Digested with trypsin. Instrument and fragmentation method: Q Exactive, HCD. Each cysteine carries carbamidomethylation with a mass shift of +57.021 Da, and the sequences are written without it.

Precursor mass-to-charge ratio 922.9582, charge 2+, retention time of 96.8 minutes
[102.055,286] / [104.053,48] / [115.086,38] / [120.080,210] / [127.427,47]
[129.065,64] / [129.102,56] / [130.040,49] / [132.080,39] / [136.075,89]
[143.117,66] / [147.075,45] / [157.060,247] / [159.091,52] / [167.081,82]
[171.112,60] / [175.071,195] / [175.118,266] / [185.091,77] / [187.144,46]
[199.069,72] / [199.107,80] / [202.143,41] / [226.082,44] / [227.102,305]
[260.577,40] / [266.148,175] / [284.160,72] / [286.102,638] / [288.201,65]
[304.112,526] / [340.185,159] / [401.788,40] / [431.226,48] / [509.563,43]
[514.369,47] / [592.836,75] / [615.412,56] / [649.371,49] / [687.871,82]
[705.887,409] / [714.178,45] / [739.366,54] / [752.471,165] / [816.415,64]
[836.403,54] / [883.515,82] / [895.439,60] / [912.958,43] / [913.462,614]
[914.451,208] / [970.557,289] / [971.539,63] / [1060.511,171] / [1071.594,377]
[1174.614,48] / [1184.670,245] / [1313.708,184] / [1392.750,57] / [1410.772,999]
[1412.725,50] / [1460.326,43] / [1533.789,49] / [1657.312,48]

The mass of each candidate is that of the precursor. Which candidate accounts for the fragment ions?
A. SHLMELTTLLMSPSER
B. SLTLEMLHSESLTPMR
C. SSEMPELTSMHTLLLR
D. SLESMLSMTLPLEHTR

C, namely SSEMPELTSMHTLLLR. In terms of matched b and y ions, the counts are 2 for A, 1 for B, 15 for C and 1 for D.

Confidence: 99%
What each peak is: y12 at 1410.772; b3-18 at 286.102; b3 at 304.112; y12^2 at 705.887; y9 at 1071.594; int(PE) at 227.102; y8 at 970.557; Imm-E at 102.055; y1 at 175.118; b2-18 at 157.060; y10 at 1184.670; precursor-17^2 at 914.451; b2 at 175.071; y11 at 1313.708; y6 at 752.471; int(PEL) at 340.185; y7 at 883.515; int(PE-28) at 199.107; y10^2 at 592.836; y2 at 288.201; y12-18 at 1392.750; y5 at 615.412; Imm-M at 104.053; y4 at 514.369; a2 at 147.075